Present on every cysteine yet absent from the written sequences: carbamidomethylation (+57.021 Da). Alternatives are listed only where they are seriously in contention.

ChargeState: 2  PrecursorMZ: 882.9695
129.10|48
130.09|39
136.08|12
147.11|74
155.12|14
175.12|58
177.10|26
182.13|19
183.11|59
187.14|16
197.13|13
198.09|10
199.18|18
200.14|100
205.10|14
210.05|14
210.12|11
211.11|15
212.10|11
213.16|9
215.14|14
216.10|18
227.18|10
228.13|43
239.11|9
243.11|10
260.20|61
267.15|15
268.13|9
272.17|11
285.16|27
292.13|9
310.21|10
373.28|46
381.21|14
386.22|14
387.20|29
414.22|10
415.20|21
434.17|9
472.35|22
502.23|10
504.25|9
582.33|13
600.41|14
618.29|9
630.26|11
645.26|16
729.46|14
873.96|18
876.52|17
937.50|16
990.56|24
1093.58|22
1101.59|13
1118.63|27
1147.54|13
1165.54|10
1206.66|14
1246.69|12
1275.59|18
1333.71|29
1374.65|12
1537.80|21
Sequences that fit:
1. QVGFSQQNFEQVILK (0.99)
Modifications: none
Calculated monoisotopic mass: 1763.9206 Da
Explained intensity: 67%
Cleavages seen: 13 of 14
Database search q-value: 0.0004
Cleavage: one end was not made by the enzyme
Order taken from the database: Q1-V2
Fragment matches:
129.10 y1-H2O
130.09 y1-NH3
147.11 y1
177.10 int. GF-CO
198.09 int. SQ-H2O
199.18 int. IL-CO
200.14 a2
205.10 int. GF
210.12 b2-H2O
211.11 b2-NH3
213.16 int. VI
216.10 int. SQ
227.18 int. IL
228.13 b2
243.11 int. QN
260.20 y2
267.15 b3-H2O
268.13 b3-NH3
285.16 b3
292.13 int. GFS
373.28 y3
414.22 b4-H2O
415.20 b4-NH3
472.35 y4
502.23 b5-NH3
504.25 int. FEQV
600.41 y5
729.46 y6
873.96 prec-H2O^2
876.52 y7
990.56 y8
1101.59 y9-NH3
1118.63 y9
1165.54 b10
1246.69 y10
1275.59 b11-H2O
1333.71 y11
1374.65 b12-H2O
1537.80 y13

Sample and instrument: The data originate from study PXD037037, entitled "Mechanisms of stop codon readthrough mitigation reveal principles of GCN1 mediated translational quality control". The study's record names Caenorhabditis elegans and Homo sapiens. The protease here was trypsin. Data were collected with HCD fragmentation on Q Exactive HF.